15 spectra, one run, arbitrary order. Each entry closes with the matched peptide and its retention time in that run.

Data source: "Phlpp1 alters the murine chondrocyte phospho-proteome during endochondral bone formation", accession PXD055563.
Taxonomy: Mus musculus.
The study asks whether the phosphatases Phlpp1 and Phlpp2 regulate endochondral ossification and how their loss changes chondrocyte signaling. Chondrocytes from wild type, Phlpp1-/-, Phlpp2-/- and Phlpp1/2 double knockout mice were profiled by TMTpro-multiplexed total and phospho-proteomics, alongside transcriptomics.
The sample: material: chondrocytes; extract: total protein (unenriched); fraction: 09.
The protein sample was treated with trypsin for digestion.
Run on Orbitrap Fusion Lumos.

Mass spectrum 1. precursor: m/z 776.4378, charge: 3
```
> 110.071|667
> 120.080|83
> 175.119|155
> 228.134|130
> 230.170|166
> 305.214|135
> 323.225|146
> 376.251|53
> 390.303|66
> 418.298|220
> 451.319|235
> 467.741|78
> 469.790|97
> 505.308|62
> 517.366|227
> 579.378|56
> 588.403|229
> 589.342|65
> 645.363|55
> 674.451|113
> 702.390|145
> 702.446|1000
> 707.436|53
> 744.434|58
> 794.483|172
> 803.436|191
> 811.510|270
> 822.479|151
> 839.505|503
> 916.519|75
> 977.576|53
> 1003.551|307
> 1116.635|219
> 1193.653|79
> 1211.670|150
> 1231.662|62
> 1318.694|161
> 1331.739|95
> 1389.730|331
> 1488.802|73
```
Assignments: 110.071 -> immonium H | 175.119 -> y1 | 228.134 -> internal VQ | 305.214 -> intact tag | 390.303 -> a1 | 418.298 -> b1 | 469.790 -> b6(2+) | 505.308 -> b7(2+) | 517.366 -> b2 | 588.403 -> b3 | 645.363 -> y6 | 674.451 -> a4 | 702.390 -> y7 | 702.446 -> b4 | 803.436 -> y8 | 811.510 -> a5 | 822.479 -> b5-NH3 | 839.505 -> b5 | 916.519 -> y9 | 1003.551 -> y10 | 1116.635 -> y11 | 1193.653 -> b9-H2O | 1211.670 -> b9 | 1231.662 -> y12 | 1318.694 -> y13 | 1389.730 -> y14 | 1488.802 -> y15
Possible identities:
- [TMTpro]-LVANHVASDISLTGGSVVQR, 0.99
Recorded at 80.5 min

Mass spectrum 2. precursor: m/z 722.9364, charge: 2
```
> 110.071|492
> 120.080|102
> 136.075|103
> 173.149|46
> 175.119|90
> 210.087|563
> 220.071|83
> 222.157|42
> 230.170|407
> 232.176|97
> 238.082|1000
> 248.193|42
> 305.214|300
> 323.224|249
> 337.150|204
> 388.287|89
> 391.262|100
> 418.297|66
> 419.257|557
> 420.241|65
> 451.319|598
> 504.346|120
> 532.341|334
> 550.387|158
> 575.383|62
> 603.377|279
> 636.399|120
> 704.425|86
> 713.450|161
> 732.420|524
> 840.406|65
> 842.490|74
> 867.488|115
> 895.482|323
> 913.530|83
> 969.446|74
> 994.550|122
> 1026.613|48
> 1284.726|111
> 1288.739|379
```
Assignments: 136.075 -> immonium Y | 305.214 -> intact tag | 391.262 -> a1 | 419.257 -> b1 | 451.319 -> y1 | 504.346 -> a2 | 532.341 -> b2 | 550.387 -> y2 | 575.383 -> a3 | 603.377 -> b3 | 704.425 -> a4 | 713.450 -> y3 | 732.420 -> b4 | 842.490 -> y4 | 867.488 -> a5 | 895.482 -> b5 | 913.530 -> y5 | 994.550 -> b6 | 1026.613 -> y6
Possible identities:
- [TMTpro]-NLAEYVK[TMTpro], 0.99
Recorded at 78.5 min

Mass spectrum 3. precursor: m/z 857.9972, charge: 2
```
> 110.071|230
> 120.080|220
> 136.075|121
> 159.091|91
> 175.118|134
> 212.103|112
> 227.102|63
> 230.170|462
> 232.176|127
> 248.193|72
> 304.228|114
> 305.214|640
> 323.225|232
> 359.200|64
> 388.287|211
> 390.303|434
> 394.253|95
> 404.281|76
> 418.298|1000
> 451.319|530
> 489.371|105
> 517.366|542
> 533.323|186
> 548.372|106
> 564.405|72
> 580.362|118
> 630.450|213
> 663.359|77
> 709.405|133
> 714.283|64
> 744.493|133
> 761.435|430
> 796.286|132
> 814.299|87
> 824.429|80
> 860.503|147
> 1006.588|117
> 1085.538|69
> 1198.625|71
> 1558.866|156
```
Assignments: 120.080 -> immonium F | 305.214 -> intact tag | 390.303 -> a1 | 418.298 -> b1 | 451.319 -> y1 | 489.371 -> a2 | 517.366 -> b2 | 580.362 -> y2 | 630.450 -> b3 | 709.405 -> y3 | 744.493 -> b4 | 824.429 -> y4 | 1006.588 -> b6 | 1085.538 -> y6 | 1198.625 -> y7
Possible identities:
- [TMTpro]-LVLNFDEEK[TMTpro], 0.99
Recorded at 98.9 min

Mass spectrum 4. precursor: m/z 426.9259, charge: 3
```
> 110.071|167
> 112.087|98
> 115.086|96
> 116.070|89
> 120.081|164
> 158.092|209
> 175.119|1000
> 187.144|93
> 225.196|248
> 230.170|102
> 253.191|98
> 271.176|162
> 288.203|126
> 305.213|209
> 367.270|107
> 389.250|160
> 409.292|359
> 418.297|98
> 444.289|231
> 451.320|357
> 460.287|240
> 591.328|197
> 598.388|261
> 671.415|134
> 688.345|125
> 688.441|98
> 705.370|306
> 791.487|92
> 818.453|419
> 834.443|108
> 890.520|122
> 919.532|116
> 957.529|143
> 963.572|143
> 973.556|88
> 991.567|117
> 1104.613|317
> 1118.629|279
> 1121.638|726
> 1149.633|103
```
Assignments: 112.087 -> immonium R-NH3 | 158.092 -> y1-NH3 | 175.119 -> y1 | 271.176 -> y2-NH3 | 288.203 -> y2 | 305.213 -> intact tag | 389.250 -> y3 | 460.287 -> y4 | 591.328 -> y5 | 671.415 -> b3-NH3 | 688.345 -> y6-NH3 | 688.441 -> b3 | 705.370 -> y6 | 818.453 -> y7 | 890.520 -> b5 | 963.572 -> a6 | 973.556 -> b6-H2O | 991.567 -> b6
Possible identities:
- [TMTpro]-RLNMATLR, 0.99
Recorded at 55.4 min

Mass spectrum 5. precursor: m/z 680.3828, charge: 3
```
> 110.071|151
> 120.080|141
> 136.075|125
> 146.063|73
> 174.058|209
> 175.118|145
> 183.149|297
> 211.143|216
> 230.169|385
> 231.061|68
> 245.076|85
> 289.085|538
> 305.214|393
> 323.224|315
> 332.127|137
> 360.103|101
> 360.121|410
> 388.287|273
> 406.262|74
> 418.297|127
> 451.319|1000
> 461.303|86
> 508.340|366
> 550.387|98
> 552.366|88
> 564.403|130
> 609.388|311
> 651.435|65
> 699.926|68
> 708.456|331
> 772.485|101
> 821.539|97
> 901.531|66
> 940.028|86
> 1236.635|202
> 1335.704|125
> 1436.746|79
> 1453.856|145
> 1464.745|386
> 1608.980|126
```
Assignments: 146.063 -> a1 | 174.058 -> b1 | 289.085 -> b2 | 305.214 -> intact tag | 332.127 -> a3 | 360.121 -> b3 | 451.319 -> y1 | 564.403 -> y2 | 651.435 -> y3 | 699.926 -> y7(2+) | 708.456 -> y4 | 772.485 -> internal PIK[TMTpro]E | 901.531 -> internal PIK[TMTpro]EE | 1608.980 -> y9
Possible identities:
- [Acetyl]-MDAAPIK[TMTpro]EEGSLK[TMTpro], 0.99
Recorded at 81.4 min

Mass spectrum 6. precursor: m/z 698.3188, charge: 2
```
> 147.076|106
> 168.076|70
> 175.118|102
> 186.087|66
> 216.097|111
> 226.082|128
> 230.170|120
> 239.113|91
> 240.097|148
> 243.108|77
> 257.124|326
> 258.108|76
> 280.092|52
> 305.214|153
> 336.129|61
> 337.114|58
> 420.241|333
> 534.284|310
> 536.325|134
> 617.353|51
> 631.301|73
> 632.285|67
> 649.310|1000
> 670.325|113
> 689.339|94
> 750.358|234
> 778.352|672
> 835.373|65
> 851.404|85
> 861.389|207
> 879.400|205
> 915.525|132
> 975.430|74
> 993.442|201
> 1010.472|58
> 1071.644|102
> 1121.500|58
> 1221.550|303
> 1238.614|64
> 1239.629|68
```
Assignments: 147.076 -> y2 | 186.087 -> internal QG | 216.097 -> internal TN | 243.108 -> internal NQ | 257.124 -> y3-H2O | 258.108 -> y3-NH3 | 305.214 -> intact tag | 420.241 -> b1 | 534.284 -> b2 | 631.301 -> b3-H2O | 632.285 -> b3-NH3 | 649.310 -> b3 | 750.358 -> a4 | 778.352 -> b4 | 851.404 -> a5 | 861.389 -> b5-H2O | 879.400 -> b5 | 975.430 -> b6-H2O | 993.442 -> b6 | 1121.500 -> b7
Possible identities:
- [TMTpro]-DNDETNQQGA, 0.99
Recorded at 21.8 min

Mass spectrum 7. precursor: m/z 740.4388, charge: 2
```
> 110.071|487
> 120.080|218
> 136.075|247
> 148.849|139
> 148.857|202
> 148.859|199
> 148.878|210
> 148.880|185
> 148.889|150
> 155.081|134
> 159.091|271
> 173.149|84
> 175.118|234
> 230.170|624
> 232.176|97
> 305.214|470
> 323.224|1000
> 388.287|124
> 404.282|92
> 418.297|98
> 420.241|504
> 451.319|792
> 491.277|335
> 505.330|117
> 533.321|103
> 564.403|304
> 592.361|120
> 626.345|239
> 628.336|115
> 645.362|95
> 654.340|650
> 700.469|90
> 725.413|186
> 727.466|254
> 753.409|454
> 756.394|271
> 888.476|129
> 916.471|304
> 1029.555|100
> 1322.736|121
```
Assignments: 136.075 -> immonium Y | 305.214 -> intact tag | 420.241 -> b1 | 451.319 -> y1 | 491.277 -> b2 | 564.403 -> y2 | 626.345 -> a3 | 654.340 -> b3 | 725.413 -> a4 | 727.466 -> y3 | 753.409 -> b4 | 888.476 -> a5 | 916.471 -> b5 | 1029.555 -> b6
Possible identities:
- [TMTpro]-DAYVYLK[TMTpro], 0.99
Recorded at 81.4 min

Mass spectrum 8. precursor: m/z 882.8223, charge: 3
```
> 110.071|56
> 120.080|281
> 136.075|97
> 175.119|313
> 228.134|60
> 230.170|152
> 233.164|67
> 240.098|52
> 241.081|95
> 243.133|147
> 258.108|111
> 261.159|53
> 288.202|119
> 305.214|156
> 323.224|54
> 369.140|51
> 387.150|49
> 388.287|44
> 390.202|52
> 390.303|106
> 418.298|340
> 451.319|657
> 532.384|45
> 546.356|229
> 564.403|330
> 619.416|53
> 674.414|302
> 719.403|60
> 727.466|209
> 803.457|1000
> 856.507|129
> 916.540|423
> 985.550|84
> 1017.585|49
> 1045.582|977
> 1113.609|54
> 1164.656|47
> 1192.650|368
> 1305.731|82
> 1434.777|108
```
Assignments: 120.080 -> immonium F | 136.075 -> immonium Y | 228.134 -> internal VQ | 233.164 -> internal FL-CO | 240.098 -> internal QE-H2O | 243.133 -> internal EL | 258.108 -> internal QE | 261.159 -> internal FL | 305.214 -> intact tag | 369.140 -> internal QEE-H2O | 387.150 -> internal QEE | 390.202 -> internal LEF | 390.303 -> a1 | 418.298 -> b1 | 451.319 -> y1 | 546.356 -> b2 | 564.403 -> y2 | 674.414 -> b3 | 727.466 -> y3 | 803.457 -> b4 | 856.507 -> y4 | 916.540 -> b5 | 985.550 -> y5 | 1017.585 -> a6 | 1045.582 -> b6 | 1113.609 -> y6 | 1164.656 -> a7 | 1192.650 -> b7 | 1305.731 -> b8 | 1434.777 -> b9
Possible identities:
- [TMTpro]-LQQELEFLEVQEEYIK[TMTpro], 0.99
Recorded at 121.6 min

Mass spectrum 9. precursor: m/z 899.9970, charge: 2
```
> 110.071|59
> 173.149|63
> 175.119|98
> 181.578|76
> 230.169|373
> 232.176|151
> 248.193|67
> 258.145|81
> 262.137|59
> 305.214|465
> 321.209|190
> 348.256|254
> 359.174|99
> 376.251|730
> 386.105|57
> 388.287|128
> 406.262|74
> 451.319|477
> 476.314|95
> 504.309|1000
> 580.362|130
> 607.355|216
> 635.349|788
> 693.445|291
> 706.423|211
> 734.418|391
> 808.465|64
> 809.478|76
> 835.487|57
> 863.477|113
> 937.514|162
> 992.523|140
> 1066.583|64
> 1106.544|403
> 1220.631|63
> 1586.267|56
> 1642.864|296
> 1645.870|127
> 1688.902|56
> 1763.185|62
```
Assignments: 305.214 -> intact tag | 348.256 -> a1 | 359.174 -> internal QMV | 376.251 -> b1 | 451.319 -> y1 | 476.314 -> a2 | 504.309 -> b2 | 580.362 -> y2 | 607.355 -> a3 | 635.349 -> b3 | 693.445 -> y3 | 706.423 -> a4 | 734.418 -> b4 | 808.465 -> y4 | 937.514 -> y5 | 1106.544 -> b7
Possible identities:
- [TMTpro]-AQMVQEDLEK[TMTpro], 0.99
Recorded at 73.9 min

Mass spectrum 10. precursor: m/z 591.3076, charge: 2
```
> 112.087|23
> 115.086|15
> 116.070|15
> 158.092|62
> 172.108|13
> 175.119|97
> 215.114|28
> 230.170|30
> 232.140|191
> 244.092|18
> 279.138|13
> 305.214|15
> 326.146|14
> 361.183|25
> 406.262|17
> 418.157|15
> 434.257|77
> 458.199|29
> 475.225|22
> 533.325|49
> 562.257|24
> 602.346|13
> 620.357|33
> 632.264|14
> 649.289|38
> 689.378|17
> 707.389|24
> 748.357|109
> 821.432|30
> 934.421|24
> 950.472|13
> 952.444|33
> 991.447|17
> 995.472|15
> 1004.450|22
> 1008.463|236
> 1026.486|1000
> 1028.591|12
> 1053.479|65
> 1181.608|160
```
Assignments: 112.087 -> immonium R-NH3 | 158.092 -> y1-NH3 | 175.119 -> y1 | 215.114 -> y2-NH3 | 232.140 -> y2 | 305.214 -> intact tag | 361.183 -> y3 | 406.262 -> a1 | 418.157 -> internal SSNE | 434.257 -> b1 | 458.199 -> y4-NH3 | 475.225 -> y4 | 533.325 -> b2 | 562.257 -> y5 | 602.346 -> b3-H2O | 620.357 -> b3 | 632.264 -> y6-NH3 | 649.289 -> y6 | 689.378 -> b4-H2O | 707.389 -> b4 | 748.357 -> y7 | 821.432 -> b5 | 950.472 -> b6 | 1181.608 -> precursor
Possible identities:
- [TMTpro]-EVSSNEGR, 0.99
Recorded at 22.1 min

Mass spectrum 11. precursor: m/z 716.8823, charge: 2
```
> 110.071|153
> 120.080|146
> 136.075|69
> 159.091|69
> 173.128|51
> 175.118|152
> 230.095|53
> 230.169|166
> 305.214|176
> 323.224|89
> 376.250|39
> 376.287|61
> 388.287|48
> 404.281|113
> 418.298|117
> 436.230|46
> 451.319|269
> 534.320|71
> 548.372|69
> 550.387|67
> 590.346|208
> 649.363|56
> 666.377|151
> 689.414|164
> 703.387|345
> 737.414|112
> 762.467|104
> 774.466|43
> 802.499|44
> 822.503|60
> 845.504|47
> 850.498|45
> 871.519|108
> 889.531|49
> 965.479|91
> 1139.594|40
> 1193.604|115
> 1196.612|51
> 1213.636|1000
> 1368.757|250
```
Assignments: 120.080 -> immonium F | 175.118 -> y1 | 305.214 -> intact tag | 376.287 -> a1 | 404.281 -> b1 | 436.230 -> y3 | 666.377 -> b3 | 703.387 -> y6-CH4SO | 737.414 -> b4 | 822.503 -> a5 | 850.498 -> b5 | 965.479 -> y8-CH4SO
Possible identities:
- [TMTpro]-VFDAIM[Oxidation]NFR, 0.99
Probably mixed in: [TMTpro]-LGDVISIQPC[Carbamidomethyl]PDVK[TMTpro], 3+, precursor 717.08. Ions: 451.319 -> y1 | 550.387 -> y2 | 590.346 -> b3 | 689.414 -> b4 | 762.467 -> y4 | 802.499 -> b5 | 889.531 -> b6
Recorded at 101.4 min

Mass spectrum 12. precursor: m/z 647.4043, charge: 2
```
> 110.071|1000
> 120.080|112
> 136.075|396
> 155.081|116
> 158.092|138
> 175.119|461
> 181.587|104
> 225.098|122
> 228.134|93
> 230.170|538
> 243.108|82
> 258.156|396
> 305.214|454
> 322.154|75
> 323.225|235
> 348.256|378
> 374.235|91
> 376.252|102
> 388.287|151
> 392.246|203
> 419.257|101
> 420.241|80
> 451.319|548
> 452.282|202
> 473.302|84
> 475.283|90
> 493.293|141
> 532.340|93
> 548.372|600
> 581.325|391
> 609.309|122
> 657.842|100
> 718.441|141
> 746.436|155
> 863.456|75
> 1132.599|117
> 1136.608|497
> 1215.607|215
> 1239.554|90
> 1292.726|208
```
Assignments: 305.214 -> intact tag | 392.246 -> b1 | 451.319 -> y1 | 475.283 -> b2-H2O | 493.293 -> b2 | 548.372 -> y2 | 718.441 -> a5 | 746.436 -> b5
Possible identities:
- [TMTpro]-STPGVPK[TMTpro], 0.90
Recorded at 51.4 min

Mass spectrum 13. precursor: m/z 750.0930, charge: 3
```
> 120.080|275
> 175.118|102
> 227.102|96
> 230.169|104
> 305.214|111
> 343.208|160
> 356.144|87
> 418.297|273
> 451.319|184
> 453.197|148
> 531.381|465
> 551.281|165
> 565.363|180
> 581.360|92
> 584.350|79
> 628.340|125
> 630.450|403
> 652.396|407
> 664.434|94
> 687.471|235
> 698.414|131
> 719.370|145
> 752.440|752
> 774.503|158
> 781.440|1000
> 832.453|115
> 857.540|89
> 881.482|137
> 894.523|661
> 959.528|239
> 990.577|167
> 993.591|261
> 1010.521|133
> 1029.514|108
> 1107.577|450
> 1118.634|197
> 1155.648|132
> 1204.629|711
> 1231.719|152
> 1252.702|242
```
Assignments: 120.080 -> immonium F | 305.214 -> intact tag | 451.319 -> y1 | 565.363 -> y2 | 581.360 -> b2 | 628.340 -> y8(2+) | 652.396 -> b3 | 781.440 -> b4 | 894.523 -> b5 | 993.591 -> b6 | 1029.514 -> y6
Possible identities:
- [TMTpro]-YLAEIVLIDDFSNK[TMTpro], 0.98
Recorded at 125.3 min

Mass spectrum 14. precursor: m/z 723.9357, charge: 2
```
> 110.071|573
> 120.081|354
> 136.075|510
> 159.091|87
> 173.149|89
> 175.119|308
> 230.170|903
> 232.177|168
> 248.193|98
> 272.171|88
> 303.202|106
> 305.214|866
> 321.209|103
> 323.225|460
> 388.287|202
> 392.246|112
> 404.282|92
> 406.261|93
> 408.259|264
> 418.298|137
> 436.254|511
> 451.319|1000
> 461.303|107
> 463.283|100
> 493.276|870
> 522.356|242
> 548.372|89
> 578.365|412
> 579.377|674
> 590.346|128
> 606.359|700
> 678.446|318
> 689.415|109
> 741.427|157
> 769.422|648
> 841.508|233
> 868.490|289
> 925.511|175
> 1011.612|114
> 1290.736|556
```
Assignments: 136.075 -> immonium Y | 305.214 -> intact tag | 408.259 -> a1 | 436.254 -> b1 | 451.319 -> y1 | 493.276 -> b2 | 522.356 -> y2 | 578.365 -> a3 | 579.377 -> y3 | 606.359 -> b3 | 678.446 -> y4 | 741.427 -> a4 | 769.422 -> b4 | 841.508 -> y5 | 868.490 -> b5 | 925.511 -> b6 | 1011.612 -> y7
Possible identities:
- [TMTpro]-MGIYVGAK[TMTpro], 0.99
Recorded at 80.0 min

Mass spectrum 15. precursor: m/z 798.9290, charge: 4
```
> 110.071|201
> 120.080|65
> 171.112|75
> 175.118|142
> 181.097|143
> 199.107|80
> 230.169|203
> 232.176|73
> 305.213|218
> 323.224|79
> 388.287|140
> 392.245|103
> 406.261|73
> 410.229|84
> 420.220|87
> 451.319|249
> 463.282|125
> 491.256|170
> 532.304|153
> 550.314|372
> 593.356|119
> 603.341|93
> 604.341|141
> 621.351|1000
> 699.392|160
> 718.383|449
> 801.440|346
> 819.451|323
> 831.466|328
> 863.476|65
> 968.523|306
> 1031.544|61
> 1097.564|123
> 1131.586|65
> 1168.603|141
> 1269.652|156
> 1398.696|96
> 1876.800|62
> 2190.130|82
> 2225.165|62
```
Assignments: 110.071 -> immonium H | 171.112 -> internal PT-CO | 175.118 -> y1 | 181.097 -> internal PT-H2O | 199.107 -> internal PT | 305.213 -> intact tag | 392.245 -> b1 | 420.220 -> y4 | 463.282 -> b2 | 491.256 -> y5 | 532.304 -> b3-H2O | 550.314 -> b3 | 593.356 -> a4 | 603.341 -> b4-H2O | 604.341 -> y6 | 621.351 -> b4 | 718.383 -> y7 | 801.440 -> b6-H2O | 819.451 -> b6 | 831.466 -> y8 | 968.523 -> y9 | 1097.564 -> y10 | 1168.603 -> y11 | 1269.652 -> y12 | 1398.696 -> y13 | 2190.130 -> y17 | 2225.165 -> b16
Possible identities:
- [TMTpro]-SASAPTLAETEK[TMTpro]ETAEHLNLAGTSR, 0.99
Recorded at 82.5 min